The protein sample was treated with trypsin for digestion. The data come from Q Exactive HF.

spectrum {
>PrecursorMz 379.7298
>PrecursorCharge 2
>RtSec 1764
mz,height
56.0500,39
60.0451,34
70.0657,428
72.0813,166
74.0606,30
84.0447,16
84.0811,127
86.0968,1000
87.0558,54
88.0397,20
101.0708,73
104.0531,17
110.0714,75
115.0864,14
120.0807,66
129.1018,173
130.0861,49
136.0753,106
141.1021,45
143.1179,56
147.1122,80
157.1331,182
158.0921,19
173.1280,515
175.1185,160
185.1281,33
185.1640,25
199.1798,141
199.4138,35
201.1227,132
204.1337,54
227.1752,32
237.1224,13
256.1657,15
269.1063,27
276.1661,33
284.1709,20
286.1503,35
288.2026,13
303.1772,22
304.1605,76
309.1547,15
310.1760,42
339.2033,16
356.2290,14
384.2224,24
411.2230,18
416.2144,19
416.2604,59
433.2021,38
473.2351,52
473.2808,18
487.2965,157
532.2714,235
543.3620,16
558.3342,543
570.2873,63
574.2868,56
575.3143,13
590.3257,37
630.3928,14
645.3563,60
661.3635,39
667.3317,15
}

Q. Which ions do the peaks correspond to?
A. 60.0451 (a1), 84.0447 (Imm-Q-NH3), 86.0968 (Imm-L/I), 101.0708 (Imm-Q), 157.1331 (int. LA-CO), 158.0921 (y1-NH3), 173.1280 (a2), 175.1185 (y1), 185.1281 (int. LA), 201.1227 (b2), 256.1657 (int. LAA), 286.1503 (y2-NH3), 303.1772 (y2), 384.2224 (int. AALQ), 416.2604 (y3), 487.2965 (y4), 558.3342 (y5)

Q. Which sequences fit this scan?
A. SLAALQR
Match probability: 0.99

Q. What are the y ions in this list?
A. y1, y2, y3, y4 and y5.